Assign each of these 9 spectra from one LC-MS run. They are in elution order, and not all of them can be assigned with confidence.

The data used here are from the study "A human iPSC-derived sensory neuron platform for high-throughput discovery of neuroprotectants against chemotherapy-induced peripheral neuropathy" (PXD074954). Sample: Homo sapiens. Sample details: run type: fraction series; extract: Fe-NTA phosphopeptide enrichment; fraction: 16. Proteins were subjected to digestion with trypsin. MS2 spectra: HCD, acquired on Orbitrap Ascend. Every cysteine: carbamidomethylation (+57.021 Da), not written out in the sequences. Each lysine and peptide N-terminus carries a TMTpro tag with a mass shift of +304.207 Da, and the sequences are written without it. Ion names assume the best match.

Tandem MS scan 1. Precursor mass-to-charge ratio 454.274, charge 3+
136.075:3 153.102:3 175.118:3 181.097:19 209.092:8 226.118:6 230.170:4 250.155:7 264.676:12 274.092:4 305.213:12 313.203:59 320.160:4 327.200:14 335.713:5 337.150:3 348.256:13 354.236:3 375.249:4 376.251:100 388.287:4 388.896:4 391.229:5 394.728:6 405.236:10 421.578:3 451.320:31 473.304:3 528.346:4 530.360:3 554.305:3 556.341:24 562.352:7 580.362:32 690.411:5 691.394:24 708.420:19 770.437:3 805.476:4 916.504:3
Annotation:
ion	m/z
y1	451.320
y2	580.362
y3	708.420
y4	805.476
b1	376.251
b2	473.304
b3	556.341
y2-H2O	562.352
y3-H2O	690.411
y3-NH3	691.394
y4-NH3 2+	394.728
a1	348.256
a3	528.346
internal PT(-h2o)-CO	153.102
internal PT(-h2o)	181.097
internal PQ	226.118
cleaved tag	305.213
Matches: {"APT(-h2o)PQEK": "strong, 90%"}
Protein match: General transcription factor IIF subunit 1 (GTF2F1, P35269)

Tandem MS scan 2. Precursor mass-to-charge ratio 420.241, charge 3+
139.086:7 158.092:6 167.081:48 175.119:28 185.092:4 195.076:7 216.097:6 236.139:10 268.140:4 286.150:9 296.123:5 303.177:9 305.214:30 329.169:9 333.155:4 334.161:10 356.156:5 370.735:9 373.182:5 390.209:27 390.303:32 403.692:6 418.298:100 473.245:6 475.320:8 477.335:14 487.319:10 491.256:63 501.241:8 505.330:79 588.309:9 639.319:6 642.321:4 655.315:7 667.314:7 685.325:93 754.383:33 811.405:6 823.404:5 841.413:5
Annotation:
ion	m/z
y1	175.119
y2	303.177
y3	390.209
y4	491.256
y5	588.309
y6 2+	329.169
y7	754.383
y8	841.413
b1	418.298
b2	505.330
y1-NH3	158.092
y2-NH3	286.150
y3-NH3	373.182
y4-H2O	473.245
y6-H2O	639.319
y8-H2O	823.404
b2-H2O	487.319
a1	390.303
a2	477.335
internal PS(-h2o)-CO	139.086
internal PS(-h2o)	167.081
internal SP	185.092
internal SQ	216.097
cleaved tag	305.214
Matches: {"LSPS(-h2o)PTSQR": "strong, 90%"}
Protein match: Prelamin-A/C (LMNA, P02545)

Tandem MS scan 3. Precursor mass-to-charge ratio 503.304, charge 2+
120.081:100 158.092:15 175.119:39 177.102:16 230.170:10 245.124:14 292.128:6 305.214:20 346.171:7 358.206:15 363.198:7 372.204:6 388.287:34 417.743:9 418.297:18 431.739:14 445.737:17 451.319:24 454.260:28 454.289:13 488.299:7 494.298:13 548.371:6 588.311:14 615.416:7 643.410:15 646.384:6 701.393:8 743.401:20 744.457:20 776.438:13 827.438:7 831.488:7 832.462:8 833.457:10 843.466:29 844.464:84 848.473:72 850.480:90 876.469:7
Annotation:
ion	m/z
y1	175.119
y3	363.198
y6	588.311
b1	418.297
b4	643.410
b5	744.457
b6	831.488
y1-NH3	158.092
y2-NH3	245.124
y3-NH3	346.171
a4	615.416
parent-H2O 2+	494.298
cleaved tag	305.214
Matches: {"IGS(-h2o)VTSR": "strong, 85%"}
Protein match: Plakophilin-4 (PKP4, Q99569)

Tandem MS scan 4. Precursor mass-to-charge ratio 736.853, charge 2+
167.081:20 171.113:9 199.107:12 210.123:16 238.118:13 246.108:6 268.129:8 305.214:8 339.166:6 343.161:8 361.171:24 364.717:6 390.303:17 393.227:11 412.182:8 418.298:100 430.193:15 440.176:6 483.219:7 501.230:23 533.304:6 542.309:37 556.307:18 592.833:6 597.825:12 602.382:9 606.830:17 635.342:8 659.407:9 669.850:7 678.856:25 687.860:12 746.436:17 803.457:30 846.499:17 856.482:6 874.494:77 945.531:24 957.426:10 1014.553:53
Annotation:
ion	m/z
y4	361.171
b1	418.298
b3	602.382
b4	659.407
b5	746.436
b6	803.457
b7	874.494
b8	945.531
y3-H2O	246.108
y4-H2O	343.161
y5-H3PO4	430.193
y6-H3PO4	501.230
y12-H3PO4	957.426
b7-H2O	856.482
b9-H3PO4	1014.553
a1	390.303
a7	846.499
parent-H3PO4 2+	687.860
internal PT-CO	171.113
internal PT	199.107
cleaved tag	305.214
Matches: {"LPSGSGAAS(ph)PTGS": "very strong, 99%"}
Protein match: Neuroblast differentiation-associated protein AHNAK (AHNAK, Q09666)

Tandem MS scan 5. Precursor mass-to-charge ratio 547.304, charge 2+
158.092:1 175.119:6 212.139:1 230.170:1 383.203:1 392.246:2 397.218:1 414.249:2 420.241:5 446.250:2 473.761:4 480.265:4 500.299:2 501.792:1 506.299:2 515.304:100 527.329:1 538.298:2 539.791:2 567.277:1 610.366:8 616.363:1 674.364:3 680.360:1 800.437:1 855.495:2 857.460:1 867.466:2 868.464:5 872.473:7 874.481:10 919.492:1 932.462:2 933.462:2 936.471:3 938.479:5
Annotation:
ion	m/z
y1	175.119
y4	414.249
y5	527.329
y6	674.364
b1	420.241
b2	567.277
b3	680.360
b6	919.492
y1-NH3	158.092
y4-NH3	397.218
y6-CH4SO	610.366
b3-CH4SO	616.363
a1	392.246
parent-CH4SO 2+	515.304
parent-H2O 2+	538.298
Matches: {"DM(ox)LGS(-h2o)LR": "weak, 40%"}

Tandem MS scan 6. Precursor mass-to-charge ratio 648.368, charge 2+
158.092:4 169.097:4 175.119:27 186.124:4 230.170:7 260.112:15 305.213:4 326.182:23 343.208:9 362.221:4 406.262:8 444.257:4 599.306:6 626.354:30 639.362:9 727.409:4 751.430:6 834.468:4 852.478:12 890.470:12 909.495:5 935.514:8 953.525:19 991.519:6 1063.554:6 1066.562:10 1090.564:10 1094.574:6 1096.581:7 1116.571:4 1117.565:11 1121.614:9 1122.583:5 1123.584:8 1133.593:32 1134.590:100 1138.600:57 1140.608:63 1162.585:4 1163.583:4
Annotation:
ion	m/z
y1	175.119
y3	343.208
y4	444.257
y7	727.409
y8	890.470
b1	406.262
b4	751.430
b5	852.478
b6	953.525
b8	1121.614
y1-NH3	158.092
y3-NH3	326.182
b5-H2O	834.468
b6-H2O	935.514
parent-H2O 2+	639.362
cleaved tag	305.213
Matches: {"TYS(-h2o)LTTPAR": "moderate, 75%", "TYSLT(-h2o)TPAR": "very weak, 10%"}
Protein match: Insulin receptor substrate 2 (IRS2, Q9Y4H2)

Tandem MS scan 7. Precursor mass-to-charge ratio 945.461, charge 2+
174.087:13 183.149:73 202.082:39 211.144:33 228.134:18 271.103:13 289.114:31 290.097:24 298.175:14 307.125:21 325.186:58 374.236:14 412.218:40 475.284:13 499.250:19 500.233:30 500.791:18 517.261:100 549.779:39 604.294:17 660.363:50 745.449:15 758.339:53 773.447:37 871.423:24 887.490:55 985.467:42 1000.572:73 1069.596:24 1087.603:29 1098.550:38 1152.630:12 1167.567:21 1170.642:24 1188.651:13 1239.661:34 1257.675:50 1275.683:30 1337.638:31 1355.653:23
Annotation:
ion	m/z
y3	307.125
y5	517.261
y6	604.294
b4	758.339
b5	871.423
b6	985.467
b7	1098.550
y3-H2O	289.114
y3-NH3	290.097
y5-H2O	499.250
y5-NH3	500.233
b2-H3PO4	475.284
b4-H3PO4	660.363
b5-H3PO4	773.447
b6-H3PO4	887.490
b7-H3PO4	1000.572
b8-H3PO4	1087.603
b8-H2O	1167.567
b9-H3PO4	1188.651
b10-H3PO4	1275.683
b10-H2O	1355.653
internal NS-CO	174.087
internal PI-CO	183.149
internal NS	202.082
internal PI	211.144
internal LN	228.134
internal SPI	298.175
internal PIN	325.186
internal SPIN	412.218
Matches: {"S(ph)TGQLNLSTSPINSS": "strong, 85%", "ST(ph)GQLNLSTSPINSS": "very weak, 10%"}
Protein match: Protein furry homolog-like (FRYL, O94915)

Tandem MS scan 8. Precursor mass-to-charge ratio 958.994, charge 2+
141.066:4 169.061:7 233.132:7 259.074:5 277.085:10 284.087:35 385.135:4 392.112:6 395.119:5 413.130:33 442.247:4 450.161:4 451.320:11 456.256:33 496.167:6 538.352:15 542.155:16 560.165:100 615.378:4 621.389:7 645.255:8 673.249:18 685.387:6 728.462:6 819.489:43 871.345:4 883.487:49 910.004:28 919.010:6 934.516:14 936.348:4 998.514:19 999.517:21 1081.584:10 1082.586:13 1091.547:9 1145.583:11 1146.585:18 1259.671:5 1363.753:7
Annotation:
ion	m/z
y4	456.256
y11	1091.547
b3-H3PO4	615.378
b4-H3PO4	728.462
b11-H3PO4	1363.753
parent-H3PO4 2+	910.004
Matches: {"S(ph)LQLPASPAPDPSPR": "weak, 60%"}

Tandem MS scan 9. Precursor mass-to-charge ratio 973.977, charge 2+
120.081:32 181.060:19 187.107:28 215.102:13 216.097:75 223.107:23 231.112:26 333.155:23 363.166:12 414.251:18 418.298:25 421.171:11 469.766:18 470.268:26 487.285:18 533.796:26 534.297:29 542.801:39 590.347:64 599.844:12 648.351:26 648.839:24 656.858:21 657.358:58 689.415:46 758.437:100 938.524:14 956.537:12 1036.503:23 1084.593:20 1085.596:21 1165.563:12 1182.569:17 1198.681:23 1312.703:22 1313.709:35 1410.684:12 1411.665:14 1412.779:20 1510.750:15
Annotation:
ion	m/z
y2	223.107
b1	418.298
b3	590.347
b4	689.415
b8	1182.569
b10	1410.684
y3-H2O	333.155
y4-NH3	421.171
b5-H3PO4	758.437
b7-H3PO4	956.537
b7-H2O	1036.503
b8-H3PO4	1084.593
b10-H3PO4	1312.703
internal SQF	363.166
Imm-F	120.081
b8-H3PO4 isotope	1085.596
b10-H3PO4 isotope	1313.709
Matches: {"LGDVS(ph)PTQIDVSQFG": "very strong, 99%"}
Protein match: Microtubule-associated protein 1B (MAP1B, P46821)